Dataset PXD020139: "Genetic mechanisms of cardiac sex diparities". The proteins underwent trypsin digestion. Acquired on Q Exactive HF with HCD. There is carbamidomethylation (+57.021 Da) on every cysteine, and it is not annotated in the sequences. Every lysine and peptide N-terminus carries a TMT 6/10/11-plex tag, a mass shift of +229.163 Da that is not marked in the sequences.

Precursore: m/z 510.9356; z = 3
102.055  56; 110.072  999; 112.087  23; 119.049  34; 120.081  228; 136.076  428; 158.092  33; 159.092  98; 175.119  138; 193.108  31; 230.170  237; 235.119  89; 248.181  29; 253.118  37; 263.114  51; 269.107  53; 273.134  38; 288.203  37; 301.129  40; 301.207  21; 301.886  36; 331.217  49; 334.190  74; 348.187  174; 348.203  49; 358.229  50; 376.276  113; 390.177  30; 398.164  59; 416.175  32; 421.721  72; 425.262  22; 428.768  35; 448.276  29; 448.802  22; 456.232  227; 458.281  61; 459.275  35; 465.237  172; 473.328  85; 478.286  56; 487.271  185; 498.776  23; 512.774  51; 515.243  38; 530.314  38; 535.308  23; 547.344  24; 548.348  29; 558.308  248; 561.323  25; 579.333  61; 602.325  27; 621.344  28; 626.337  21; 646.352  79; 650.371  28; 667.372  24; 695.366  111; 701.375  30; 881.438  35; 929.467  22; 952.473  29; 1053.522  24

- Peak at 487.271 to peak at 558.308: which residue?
  The step is 71.037; alanine (A) has residue mass 71.037 and matches it.

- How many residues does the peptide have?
  The peptide is 11 residues long.

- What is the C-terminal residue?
  Alanine, written A.

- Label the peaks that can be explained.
  m/z 253.118: y2 +YA
m/z 390.177: y3 +H
m/z 602.325: y5 +LV
m/z 358.229: b1 +Q
m/z 487.271: b2 +E
m/z 558.308: b3 +A
m/z 695.366: b4 +H
m/z 348.187: b4^2+
m/z 421.721: b5^2+ +F
m/z 929.467: b6 +S
m/z 465.237: b6^2+
m/z 456.232: b6-H2O^2+
m/z 512.774: b7-H2O^2+
m/z 459.275: a2
m/z 530.314: a3
m/z 667.372: a4
m/z 273.134: int(HY-CO)
m/z 301.129: int(HY)
m/z 102.055: immonium E
m/z 110.072: immonium H
m/z 120.081: immonium F
m/z 136.076: immonium Y
m/z 230.170: whole tag

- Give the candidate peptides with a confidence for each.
  QEAHFSLVHYA (prob. 99%)

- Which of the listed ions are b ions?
  b1, b2, b3, b4, b5 and b6.

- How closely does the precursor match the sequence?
  Theoretical m/z 510.9349; mass error +1.3 ppm.

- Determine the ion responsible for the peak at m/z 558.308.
  At m/z 558.308: b3, corresponding to the first 3 residues (QEA), charge 1+.